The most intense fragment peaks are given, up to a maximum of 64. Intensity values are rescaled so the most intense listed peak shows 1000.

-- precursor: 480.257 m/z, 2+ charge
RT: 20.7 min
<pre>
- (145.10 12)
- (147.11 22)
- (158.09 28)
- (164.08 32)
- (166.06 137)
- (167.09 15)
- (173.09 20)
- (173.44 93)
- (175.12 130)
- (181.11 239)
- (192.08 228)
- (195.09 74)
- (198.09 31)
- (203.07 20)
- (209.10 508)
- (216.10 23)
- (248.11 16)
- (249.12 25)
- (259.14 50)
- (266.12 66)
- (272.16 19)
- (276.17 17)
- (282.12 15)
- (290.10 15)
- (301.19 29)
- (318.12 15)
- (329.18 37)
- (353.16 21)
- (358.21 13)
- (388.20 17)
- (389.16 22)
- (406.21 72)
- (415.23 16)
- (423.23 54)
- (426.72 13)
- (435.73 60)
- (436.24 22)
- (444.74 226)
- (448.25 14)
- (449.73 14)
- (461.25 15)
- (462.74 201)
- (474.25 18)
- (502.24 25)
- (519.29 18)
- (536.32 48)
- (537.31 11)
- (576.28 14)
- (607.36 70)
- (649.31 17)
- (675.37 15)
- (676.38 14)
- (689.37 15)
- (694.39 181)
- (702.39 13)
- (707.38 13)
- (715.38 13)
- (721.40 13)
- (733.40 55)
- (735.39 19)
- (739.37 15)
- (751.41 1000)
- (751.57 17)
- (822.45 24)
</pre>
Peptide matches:
- AHGSAIFTR [very high, 99%]
Calculated monoisotopic mass: 958.4985 Da
Bonds covered: 8 of 8
From protein: Polyribonucleotide nucleotidyltransferase (pnp, Q18BI4)
Neutral mass: 958.499 Da
Residues whose order the peaks leave open: none
Peak identities: y1-NH3+ = 158.09; internal HG-CO = 167.09; y1+ = 175.12; a2+ = 181.11; internal HG = 195.09; internal GSA-H2O = 198.09; b2+ = 209.10; internal GSA = 216.10; b3-H2O+ = 248.11; internal FT = 249.12; y2-NH3+ = 259.14; b3+ = 266.12; internal SAI = 272.16; y2+ = 276.17; internal HGS = 282.12; internal GSAI = 329.18; b4+ = 353.16; y3-NH3+ = 406.21; y3+ = 423.23; y8-H2O++ = 435.73; y8++ = 444.74; y4+ = 536.32; y5+ = 607.36; y6-H2O+ = 676.38; y6+ = 694.39; y7-H2O+ = 733.40; y7+ = 751.41

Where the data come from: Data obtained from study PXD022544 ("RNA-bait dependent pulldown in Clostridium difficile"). Species of origin: Clostridioides difficile 630. Conditions of this sample: strain: 630; material: cell lysate; extract: RNA-bait pull-down eluate (streptavidin beads). Enzyme used for proteolysis: trypsin. Instrument and fragmentation method: Orbitrap Fusion, HCD.